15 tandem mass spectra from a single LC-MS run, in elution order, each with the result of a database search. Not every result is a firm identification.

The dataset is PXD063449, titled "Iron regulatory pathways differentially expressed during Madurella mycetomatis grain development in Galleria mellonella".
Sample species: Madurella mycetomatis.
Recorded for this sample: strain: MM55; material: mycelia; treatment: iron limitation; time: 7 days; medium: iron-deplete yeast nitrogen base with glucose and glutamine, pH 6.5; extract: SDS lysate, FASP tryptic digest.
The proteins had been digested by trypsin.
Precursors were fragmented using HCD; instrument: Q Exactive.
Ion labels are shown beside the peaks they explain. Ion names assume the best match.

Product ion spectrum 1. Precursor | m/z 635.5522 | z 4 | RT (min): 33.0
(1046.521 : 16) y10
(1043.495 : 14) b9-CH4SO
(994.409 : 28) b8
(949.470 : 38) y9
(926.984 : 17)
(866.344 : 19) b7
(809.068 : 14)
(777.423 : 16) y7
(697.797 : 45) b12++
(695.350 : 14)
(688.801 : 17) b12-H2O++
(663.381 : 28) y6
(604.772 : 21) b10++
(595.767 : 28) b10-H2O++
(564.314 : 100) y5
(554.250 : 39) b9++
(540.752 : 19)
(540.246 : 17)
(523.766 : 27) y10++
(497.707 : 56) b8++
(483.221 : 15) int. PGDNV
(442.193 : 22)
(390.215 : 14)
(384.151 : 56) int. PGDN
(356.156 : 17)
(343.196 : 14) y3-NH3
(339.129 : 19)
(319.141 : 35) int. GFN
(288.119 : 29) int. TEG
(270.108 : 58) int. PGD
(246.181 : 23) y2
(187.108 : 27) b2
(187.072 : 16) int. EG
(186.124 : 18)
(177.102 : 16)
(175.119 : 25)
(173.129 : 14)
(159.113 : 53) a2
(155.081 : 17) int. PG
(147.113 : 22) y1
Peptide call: SVEM[+15.9949]HHEQLTEGVPGDNVGFNVK, secure
Modifications: oxidation on M4
Intensity explained: 79%

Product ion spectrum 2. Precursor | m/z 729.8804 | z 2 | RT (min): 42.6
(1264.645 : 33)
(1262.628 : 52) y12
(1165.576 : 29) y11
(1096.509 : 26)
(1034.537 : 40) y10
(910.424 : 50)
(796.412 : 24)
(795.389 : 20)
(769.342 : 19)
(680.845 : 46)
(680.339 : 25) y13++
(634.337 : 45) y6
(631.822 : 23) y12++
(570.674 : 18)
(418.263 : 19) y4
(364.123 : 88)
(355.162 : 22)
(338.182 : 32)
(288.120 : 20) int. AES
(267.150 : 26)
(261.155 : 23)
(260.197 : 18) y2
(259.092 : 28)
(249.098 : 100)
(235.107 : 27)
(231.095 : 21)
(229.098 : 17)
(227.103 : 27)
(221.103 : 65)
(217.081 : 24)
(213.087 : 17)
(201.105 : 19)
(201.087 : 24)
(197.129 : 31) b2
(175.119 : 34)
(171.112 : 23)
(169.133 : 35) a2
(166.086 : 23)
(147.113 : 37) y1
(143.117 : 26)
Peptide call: VPPMAESISEGTLK, secure
Modifications: none
Intensity explained: 29%

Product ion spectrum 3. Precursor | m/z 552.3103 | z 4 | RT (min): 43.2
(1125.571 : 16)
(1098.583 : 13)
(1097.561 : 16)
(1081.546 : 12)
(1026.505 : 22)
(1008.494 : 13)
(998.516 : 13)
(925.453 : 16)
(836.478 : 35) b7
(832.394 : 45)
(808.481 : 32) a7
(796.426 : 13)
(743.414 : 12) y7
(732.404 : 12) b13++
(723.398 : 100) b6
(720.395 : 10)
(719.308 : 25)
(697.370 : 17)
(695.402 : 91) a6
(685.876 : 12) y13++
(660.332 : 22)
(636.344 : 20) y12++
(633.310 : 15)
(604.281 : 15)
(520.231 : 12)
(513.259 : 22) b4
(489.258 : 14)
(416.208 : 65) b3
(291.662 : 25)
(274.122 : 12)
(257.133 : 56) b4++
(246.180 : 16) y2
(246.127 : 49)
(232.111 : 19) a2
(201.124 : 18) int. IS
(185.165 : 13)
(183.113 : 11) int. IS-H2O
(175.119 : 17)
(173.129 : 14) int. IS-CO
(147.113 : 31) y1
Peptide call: C[+57.0215]VRPPIIVGDISRPAPMTVK, probable
Modifications: carbamidomethylation on C1
Intensity explained: 57%

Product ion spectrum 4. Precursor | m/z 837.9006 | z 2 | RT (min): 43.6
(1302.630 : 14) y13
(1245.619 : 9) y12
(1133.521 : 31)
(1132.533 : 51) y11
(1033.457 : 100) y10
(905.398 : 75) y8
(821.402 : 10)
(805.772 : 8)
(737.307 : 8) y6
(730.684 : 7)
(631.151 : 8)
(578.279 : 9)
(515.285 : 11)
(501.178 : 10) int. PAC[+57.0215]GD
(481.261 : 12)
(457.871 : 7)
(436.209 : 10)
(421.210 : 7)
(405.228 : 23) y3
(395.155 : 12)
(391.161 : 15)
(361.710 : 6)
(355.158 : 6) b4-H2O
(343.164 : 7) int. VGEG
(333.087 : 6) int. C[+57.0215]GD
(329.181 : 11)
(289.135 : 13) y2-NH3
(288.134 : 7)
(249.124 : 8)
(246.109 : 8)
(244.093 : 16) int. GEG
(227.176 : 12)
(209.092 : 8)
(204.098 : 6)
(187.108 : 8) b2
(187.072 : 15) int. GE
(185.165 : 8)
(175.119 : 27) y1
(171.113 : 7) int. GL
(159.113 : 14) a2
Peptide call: SVGEGLVGAPAC[+57.0215]GDVMR, secure
Modifications: carbamidomethylation on C12
Intensity explained: 65%

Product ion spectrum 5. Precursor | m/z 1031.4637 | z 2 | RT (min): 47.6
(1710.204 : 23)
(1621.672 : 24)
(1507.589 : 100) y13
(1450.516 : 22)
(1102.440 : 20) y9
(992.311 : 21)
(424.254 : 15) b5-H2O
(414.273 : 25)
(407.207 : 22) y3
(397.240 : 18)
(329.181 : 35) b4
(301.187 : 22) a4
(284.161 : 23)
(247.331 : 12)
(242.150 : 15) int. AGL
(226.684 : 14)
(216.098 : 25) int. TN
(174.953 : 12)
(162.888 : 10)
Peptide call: LSAGLIGSC[+57.0215]TNSSYEDMTR, uncertain

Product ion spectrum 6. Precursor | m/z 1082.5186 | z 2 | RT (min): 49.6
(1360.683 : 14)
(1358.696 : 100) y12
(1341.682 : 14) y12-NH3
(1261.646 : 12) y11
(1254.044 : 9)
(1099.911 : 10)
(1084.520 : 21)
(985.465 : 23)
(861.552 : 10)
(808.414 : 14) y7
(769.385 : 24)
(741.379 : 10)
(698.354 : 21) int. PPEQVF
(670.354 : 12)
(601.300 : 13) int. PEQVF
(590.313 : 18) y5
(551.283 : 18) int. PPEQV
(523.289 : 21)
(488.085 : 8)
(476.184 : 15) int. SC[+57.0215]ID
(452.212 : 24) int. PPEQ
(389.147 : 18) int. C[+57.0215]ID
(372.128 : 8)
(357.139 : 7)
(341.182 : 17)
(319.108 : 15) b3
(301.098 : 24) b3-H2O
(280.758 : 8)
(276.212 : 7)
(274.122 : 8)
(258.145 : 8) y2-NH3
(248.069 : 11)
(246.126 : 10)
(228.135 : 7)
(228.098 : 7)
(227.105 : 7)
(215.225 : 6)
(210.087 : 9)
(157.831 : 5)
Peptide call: ASC[+57.0215]IDSTAPPEQVFASEVQK, probable
Modifications: carbamidomethylation on C3
Intensity explained: 53%

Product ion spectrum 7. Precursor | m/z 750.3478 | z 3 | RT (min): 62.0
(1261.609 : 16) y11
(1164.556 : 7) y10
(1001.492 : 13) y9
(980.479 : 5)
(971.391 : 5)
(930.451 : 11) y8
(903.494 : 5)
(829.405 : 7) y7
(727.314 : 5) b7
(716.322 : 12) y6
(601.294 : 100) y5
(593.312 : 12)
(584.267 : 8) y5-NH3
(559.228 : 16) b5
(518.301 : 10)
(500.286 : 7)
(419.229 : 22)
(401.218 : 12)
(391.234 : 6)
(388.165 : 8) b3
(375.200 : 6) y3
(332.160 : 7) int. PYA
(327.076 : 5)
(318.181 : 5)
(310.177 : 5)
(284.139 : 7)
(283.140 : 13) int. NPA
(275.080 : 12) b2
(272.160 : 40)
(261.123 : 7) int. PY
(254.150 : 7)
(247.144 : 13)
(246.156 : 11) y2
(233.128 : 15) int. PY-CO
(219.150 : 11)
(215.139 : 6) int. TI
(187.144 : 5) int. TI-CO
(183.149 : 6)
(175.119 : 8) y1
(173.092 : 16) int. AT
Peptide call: C[+57.0215]NLGNPANFPYATIDPEEAR, secure
Modifications: carbamidomethylation on C1
Intensity explained: 63%

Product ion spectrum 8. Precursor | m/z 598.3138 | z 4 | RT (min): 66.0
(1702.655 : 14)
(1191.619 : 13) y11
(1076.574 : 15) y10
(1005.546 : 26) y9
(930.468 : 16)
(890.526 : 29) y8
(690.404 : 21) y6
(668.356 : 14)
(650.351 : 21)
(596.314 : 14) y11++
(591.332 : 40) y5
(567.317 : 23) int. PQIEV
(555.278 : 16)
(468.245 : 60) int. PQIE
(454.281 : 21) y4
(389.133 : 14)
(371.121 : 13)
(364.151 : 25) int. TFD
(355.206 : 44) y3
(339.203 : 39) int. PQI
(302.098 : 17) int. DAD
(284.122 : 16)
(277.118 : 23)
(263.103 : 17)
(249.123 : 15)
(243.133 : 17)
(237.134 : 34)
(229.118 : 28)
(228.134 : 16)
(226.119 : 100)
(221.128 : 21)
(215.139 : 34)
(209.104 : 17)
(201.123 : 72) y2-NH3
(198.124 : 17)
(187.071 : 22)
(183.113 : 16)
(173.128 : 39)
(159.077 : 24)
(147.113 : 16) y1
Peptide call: GVPQIEVTFDIDADSIVHVHAK, probable
Modifications: none
Intensity explained: 46%

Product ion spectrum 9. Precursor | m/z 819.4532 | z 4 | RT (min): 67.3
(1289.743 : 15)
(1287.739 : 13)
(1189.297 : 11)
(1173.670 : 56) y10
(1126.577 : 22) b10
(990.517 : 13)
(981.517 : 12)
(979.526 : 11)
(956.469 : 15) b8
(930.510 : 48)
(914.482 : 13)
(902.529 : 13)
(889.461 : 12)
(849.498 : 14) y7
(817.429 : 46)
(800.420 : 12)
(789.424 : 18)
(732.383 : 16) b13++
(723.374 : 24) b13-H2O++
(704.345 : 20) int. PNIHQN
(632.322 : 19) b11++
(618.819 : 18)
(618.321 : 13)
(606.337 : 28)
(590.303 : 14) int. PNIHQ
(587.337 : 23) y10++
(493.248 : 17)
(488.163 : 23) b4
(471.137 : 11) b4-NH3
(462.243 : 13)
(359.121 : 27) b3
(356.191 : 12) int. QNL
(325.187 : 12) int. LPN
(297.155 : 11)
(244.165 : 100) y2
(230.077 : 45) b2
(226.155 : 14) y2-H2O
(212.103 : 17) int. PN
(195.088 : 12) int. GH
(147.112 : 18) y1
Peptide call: NDEELNKLLGHVTIAQGGVLPNIHQNLLPK, probable
Modifications: none
Intensity explained: 60%

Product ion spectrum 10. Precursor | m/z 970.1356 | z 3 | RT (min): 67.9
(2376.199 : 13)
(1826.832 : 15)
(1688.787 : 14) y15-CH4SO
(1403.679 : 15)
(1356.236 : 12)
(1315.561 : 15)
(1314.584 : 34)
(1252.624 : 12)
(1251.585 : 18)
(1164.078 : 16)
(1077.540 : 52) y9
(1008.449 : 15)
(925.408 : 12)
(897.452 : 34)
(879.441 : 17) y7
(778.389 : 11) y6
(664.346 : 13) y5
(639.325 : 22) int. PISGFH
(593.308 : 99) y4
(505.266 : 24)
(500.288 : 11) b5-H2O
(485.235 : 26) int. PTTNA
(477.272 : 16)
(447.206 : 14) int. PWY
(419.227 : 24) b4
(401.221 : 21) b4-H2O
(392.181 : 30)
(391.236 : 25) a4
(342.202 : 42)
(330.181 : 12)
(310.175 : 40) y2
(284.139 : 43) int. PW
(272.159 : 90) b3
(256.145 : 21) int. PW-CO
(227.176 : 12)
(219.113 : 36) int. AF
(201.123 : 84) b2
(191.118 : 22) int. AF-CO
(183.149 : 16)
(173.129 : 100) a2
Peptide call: TVAFVPISGFHGDNM[+15.9949]LEPTTNAPWYK, probable
Modifications: oxidation on M15
Intensity explained: 68%

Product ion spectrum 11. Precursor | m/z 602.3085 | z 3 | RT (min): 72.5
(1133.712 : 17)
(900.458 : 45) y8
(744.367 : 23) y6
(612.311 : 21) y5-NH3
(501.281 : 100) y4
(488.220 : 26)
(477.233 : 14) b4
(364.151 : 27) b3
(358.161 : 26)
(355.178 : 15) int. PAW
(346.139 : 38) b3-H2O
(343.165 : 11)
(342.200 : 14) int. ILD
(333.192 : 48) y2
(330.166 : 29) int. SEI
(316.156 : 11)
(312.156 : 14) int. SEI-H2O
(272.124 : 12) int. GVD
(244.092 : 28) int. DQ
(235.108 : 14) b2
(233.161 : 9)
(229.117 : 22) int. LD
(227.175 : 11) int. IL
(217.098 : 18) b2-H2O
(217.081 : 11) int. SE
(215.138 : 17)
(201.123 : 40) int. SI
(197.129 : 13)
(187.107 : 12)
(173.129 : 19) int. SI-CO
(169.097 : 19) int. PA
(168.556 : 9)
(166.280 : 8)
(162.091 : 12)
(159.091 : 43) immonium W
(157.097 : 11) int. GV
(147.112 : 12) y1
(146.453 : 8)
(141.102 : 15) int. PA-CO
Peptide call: FSEILDSIGVDQPAWK, secure
Modifications: none
Intensity explained: 79%

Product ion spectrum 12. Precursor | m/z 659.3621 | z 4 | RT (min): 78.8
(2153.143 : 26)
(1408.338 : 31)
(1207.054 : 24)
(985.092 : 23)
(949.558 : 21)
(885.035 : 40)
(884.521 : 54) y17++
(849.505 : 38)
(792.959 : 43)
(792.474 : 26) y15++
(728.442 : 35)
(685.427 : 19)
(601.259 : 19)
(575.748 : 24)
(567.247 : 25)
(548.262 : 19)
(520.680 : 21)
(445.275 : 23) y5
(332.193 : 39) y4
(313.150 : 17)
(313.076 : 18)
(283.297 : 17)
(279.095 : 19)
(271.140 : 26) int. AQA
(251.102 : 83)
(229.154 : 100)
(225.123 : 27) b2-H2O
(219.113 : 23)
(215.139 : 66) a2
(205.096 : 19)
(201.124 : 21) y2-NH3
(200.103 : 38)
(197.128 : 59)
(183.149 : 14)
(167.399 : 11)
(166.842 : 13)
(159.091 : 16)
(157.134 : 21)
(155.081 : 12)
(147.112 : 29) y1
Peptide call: ELDYFAQALESPKRPFLAILGGAK, uncertain

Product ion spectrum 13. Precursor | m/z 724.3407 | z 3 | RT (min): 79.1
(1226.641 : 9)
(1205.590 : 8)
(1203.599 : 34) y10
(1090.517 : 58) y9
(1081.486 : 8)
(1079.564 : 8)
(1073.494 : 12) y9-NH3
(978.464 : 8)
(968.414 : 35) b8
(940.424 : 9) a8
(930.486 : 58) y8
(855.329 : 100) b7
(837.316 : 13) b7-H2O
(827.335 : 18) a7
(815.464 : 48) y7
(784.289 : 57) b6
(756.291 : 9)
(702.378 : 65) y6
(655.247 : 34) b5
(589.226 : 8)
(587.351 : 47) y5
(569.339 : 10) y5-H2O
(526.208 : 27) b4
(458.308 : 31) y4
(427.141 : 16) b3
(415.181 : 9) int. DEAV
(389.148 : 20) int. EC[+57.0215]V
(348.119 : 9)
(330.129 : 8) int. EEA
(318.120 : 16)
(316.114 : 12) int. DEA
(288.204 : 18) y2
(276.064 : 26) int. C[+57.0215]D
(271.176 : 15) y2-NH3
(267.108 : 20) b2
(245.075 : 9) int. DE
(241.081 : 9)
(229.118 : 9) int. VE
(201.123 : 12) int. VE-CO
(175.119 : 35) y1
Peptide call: HEC[+57.0215]VEEAILC[+57.0215]DIDEAVIR, secure
Modifications: carbamidomethylation on C3 and carbamidomethylation on C10
Intensity explained: 90%

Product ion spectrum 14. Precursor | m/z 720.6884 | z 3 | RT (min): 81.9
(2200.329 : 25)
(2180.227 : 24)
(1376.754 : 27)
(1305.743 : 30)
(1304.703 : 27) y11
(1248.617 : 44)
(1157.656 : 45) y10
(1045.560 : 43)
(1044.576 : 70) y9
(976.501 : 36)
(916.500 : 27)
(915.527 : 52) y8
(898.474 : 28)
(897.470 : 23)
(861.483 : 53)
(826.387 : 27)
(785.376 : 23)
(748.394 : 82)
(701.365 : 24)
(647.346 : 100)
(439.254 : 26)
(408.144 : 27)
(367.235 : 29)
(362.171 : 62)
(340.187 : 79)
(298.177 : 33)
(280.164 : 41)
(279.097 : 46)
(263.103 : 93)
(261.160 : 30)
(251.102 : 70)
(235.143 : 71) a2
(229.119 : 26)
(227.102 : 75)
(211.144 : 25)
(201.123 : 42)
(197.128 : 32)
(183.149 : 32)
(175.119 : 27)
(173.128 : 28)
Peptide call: VYDYEDAFIEALERGEIK, uncertain

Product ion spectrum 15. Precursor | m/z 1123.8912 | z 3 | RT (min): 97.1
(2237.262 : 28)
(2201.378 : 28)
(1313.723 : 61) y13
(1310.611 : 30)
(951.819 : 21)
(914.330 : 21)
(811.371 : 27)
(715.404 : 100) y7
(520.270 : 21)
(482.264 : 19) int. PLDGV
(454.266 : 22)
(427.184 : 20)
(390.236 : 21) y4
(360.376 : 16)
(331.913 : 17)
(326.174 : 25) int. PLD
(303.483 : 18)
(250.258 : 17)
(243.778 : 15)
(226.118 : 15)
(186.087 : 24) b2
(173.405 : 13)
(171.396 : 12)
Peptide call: ANTGGQAFPQSVFDHWEALPLSMGLPLDGVSK, uncertain